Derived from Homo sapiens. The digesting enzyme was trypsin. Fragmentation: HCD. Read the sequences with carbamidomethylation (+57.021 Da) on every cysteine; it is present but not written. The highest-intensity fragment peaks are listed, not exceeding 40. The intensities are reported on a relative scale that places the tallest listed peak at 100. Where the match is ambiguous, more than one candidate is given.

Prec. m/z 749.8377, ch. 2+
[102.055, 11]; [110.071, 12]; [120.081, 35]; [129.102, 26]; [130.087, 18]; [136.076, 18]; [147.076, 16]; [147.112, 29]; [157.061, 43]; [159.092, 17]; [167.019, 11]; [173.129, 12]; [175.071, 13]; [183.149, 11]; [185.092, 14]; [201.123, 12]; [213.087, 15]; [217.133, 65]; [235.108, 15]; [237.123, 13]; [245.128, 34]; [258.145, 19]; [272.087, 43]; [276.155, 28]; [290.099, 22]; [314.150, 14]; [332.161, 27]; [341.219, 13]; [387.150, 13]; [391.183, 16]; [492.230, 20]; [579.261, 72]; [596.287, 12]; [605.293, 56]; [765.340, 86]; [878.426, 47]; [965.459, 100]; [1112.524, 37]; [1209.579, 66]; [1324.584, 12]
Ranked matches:
#1 SSDPFSLWSTDEK (very strong, 99%)
Chemical formula: C66H95N15O25 | Share of listed intensity explained: 92% | Bond coverage: 11 of 12 | Organism: Homo sapiens | Observed mass: 1497.661 Da | Order not shown by the fragments: none
Ion assignments:
[102.055, 11] [Imm-E]; [110.071, 12] [?]; [120.081, 35] [Imm-F]; [129.102, 26] [y1-H2O]; [130.087, 18] [y1-NH3]; [136.076, 18] [?]; [147.076, 16] [a2]; [147.112, 29] [y1]; [157.061, 43] [b2-H2O]; [159.092, 17] [Imm-W]; [167.019, 11] [?]; [173.129, 12] [internal-SL-CO]; [175.071, 13] [b2]; [183.149, 11] [?]; [185.092, 14] [internal-DP-CO]; [201.123, 12] [internal-SL]; [213.087, 15] [internal-DP]; [217.133, 65] [internal-PF-CO]; [235.108, 15] [internal-FS]; [237.123, 13] [?]; [245.128, 34] [internal-PF]; [258.145, 19] [y2-H2O]; [272.087, 43] [b3-H2O]; [276.155, 28] [y2]; [290.099, 22] [b3]; [314.150, 14] [internal-PFS-H2O]; [332.161, 27] [internal-PFS]; [341.219, 13] [?]; [387.150, 13] [b4]; [391.183, 16] [y3]; [492.230, 20] [y4]; [579.261, 72] [y5]; [596.287, 12] [y10-H2O++]; [605.293, 56] [y10++]; [765.340, 86] [y6]; [878.426, 47] [y7]; [965.459, 100] [y8]; [1112.524, 37] [y9]; [1209.579, 66] [y10]; [1324.584, 12] [?]